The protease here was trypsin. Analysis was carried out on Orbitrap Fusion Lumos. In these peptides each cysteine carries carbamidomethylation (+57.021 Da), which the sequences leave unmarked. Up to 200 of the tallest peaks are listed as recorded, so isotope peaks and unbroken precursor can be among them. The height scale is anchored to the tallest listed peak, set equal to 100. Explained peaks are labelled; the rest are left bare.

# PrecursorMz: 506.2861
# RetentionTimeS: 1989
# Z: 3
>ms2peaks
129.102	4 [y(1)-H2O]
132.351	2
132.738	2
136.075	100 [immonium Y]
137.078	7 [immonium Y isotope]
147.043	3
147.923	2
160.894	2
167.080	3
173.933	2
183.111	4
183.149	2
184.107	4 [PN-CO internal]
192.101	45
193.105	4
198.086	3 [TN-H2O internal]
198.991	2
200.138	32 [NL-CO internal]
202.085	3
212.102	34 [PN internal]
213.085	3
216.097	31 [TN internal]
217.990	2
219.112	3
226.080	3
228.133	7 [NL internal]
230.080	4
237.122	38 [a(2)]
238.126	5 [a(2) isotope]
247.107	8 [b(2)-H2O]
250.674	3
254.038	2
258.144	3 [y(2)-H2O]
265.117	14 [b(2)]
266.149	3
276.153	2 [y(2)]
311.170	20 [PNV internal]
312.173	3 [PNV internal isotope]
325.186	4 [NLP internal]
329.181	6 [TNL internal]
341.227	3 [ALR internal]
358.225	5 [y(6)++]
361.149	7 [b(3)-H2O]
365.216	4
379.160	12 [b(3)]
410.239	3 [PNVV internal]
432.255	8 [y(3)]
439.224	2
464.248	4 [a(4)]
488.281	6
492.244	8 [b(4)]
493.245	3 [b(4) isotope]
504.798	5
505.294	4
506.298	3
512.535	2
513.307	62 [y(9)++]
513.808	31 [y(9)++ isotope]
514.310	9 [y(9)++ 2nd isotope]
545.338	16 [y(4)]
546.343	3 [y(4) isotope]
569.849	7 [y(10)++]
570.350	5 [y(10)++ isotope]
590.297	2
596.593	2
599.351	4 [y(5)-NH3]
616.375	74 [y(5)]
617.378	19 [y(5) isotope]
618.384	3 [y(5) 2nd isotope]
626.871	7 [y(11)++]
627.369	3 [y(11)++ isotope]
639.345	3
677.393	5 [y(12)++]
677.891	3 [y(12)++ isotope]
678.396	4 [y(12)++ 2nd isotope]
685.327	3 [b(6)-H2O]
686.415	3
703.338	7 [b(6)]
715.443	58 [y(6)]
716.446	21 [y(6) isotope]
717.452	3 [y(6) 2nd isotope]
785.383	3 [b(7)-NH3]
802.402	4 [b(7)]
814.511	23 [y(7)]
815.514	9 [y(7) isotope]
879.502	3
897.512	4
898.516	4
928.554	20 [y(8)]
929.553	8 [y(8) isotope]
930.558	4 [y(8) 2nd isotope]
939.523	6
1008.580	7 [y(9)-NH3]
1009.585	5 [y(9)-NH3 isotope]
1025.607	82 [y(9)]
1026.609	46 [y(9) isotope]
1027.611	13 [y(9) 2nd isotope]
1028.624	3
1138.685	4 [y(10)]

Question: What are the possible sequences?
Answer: YTNLPNVVALREK
Conf.: 99%